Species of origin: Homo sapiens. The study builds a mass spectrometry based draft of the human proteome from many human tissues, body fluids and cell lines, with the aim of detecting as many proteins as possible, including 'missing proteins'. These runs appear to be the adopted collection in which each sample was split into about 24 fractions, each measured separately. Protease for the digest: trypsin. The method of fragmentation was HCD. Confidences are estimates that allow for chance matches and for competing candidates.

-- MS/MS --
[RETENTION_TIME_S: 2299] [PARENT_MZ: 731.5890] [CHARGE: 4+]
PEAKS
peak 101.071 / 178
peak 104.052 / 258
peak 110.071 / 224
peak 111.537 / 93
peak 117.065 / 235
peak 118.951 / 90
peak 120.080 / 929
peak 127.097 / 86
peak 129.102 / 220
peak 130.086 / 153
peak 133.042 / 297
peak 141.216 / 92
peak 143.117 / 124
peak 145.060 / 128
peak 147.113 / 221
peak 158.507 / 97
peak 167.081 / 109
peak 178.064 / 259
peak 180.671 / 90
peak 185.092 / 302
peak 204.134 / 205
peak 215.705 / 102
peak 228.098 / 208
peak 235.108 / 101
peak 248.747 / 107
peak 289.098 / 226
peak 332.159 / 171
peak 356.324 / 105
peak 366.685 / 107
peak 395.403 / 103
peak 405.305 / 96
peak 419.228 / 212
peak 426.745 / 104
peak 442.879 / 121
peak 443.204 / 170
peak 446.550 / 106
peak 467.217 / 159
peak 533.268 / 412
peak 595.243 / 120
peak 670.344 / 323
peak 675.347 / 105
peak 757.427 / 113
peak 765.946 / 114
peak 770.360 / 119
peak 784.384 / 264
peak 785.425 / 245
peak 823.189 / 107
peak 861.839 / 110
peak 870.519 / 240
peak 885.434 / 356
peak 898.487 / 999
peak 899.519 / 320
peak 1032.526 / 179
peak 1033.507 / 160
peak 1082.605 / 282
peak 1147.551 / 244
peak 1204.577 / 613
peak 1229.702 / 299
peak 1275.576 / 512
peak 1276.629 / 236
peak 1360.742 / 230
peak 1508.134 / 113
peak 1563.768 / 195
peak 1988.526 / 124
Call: GSTFHRVIPSFMC[Carbamidomethyl]QAGDFTNHNGTGGK [probable, 90%]
PTMs: carbamidomethylation on C13; Mass error: -0.7 ppm; Share of listed intensity explained: 46%; Bonds covered: 9 of 26; Taxon: Homo sapiens; Measured neutral mass: 2922.327 Da; Order not fixed by the main ion series: G1-S2, T3-I8, P9-Q14, A15-F18, N20-H21, G23-G25
Peak assignments:
898.487  b8
120.080  F immonium
1275.576  y13
533.268  y6
885.434  y9
133.042  C(cam) immonium
784.384  y8
104.052  M immonium
117.065  a2
110.071  H immonium
147.113  y1
129.102  y1-H2O
419.228  y5
228.098  b3-H2O
204.134  y2
101.071  Q immonium
332.159  int(PSF)
443.204  y9²⁺
130.086  y1-NH3
145.060  b2